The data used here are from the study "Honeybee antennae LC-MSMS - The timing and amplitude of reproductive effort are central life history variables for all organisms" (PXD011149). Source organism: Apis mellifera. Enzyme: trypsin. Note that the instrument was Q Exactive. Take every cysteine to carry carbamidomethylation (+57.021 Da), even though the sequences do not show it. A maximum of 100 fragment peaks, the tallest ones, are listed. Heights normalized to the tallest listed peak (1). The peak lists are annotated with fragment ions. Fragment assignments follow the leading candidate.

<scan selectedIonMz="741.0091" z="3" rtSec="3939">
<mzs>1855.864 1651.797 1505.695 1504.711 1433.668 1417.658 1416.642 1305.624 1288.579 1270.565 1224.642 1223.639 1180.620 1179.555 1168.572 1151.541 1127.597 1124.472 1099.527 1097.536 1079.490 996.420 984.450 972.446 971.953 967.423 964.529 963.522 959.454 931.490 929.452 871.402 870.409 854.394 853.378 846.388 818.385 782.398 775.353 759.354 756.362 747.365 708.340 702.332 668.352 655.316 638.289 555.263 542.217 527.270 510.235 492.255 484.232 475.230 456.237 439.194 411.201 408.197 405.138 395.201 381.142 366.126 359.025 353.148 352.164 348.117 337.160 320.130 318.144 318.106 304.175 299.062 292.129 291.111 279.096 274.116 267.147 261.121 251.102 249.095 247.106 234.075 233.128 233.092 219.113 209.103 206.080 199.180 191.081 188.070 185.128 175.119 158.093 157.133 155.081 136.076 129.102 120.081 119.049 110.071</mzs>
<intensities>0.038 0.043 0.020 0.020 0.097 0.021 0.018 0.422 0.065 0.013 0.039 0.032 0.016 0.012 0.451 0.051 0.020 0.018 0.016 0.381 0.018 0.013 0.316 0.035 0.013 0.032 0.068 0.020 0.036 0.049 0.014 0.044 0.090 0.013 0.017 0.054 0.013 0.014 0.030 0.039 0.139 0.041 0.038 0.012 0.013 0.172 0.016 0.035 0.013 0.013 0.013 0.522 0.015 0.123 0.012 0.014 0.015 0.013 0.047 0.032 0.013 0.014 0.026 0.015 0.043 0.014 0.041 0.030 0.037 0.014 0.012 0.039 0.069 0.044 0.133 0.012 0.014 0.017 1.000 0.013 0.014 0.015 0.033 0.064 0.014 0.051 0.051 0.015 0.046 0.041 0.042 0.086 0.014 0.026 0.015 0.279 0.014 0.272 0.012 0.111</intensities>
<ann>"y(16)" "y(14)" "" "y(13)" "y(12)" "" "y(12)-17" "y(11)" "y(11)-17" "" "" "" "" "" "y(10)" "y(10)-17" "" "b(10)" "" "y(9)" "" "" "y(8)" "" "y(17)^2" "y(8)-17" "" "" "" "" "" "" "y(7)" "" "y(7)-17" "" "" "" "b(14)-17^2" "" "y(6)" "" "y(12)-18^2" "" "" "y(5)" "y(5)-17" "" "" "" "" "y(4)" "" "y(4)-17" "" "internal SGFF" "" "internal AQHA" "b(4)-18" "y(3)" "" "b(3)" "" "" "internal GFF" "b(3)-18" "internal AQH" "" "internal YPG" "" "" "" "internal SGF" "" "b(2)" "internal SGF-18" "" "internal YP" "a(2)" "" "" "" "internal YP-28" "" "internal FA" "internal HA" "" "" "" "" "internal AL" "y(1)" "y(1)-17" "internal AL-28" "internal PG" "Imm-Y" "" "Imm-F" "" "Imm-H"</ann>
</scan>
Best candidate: DYSGFFAQHALNNTYPGYR
Confidence: 99%
PTMs: none | Chemical formula: C102H137N27O30 | Mass error: +1.4 ppm | Backbone bonds with an ion: 15 of 18 | Source protein: Transcription initiation factor TFIID subunit 12 isoform X1 (725594, A0A7M7IH39) | Position in protein: 299-317 | Protein's organism: Apis mellifera